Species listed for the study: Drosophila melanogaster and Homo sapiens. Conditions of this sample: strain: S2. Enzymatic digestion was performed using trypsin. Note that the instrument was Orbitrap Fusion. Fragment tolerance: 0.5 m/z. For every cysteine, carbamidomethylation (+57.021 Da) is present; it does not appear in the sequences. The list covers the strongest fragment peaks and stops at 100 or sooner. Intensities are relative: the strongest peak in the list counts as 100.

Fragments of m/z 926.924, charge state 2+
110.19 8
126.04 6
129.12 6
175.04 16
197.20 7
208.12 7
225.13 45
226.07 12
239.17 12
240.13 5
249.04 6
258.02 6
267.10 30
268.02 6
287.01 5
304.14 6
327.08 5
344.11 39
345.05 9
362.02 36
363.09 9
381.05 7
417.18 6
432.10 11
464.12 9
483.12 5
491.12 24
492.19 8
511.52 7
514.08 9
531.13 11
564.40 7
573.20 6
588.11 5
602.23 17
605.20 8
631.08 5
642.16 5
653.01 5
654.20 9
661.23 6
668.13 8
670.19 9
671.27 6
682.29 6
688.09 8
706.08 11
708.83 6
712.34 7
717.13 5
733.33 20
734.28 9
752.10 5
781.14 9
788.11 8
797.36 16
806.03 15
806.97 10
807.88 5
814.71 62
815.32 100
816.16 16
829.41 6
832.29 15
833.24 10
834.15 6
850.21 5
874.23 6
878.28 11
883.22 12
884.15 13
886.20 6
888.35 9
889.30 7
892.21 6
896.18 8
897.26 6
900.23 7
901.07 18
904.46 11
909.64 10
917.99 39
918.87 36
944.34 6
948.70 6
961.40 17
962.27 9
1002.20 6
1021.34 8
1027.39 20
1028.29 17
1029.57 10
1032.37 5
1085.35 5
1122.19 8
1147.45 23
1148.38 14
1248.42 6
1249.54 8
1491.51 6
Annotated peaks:
175.04  y1
225.13  b2
287.01  y2-NH3
304.14  y2
344.11  b3-H2O
362.02  b3
363.09  b3 isotope
417.18  y3
491.12  b4
492.19  b4 isotope
531.13  y4
588.11  b5-NH3
602.23  y5
605.20  b5
706.08  b6
733.33  y6
734.28  y6 isotope
814.71  y13^2+
832.29  y7
833.24  y7 isotope
892.21  b7
917.99  precursor-H2O^2+
944.34  y8-NH3
961.40  y8
962.27  y8 isotope
1021.34  b8
1147.45  y9
1148.38  y9 isotope
Plausible peptides:
1) SHHENTWEVMANLER: 0.99
Mods: none | Chemical formula: C78H117N25O26S | Calculated monoisotopic mass: 1851.8322 Da | Stretches of unproven order: S1-H2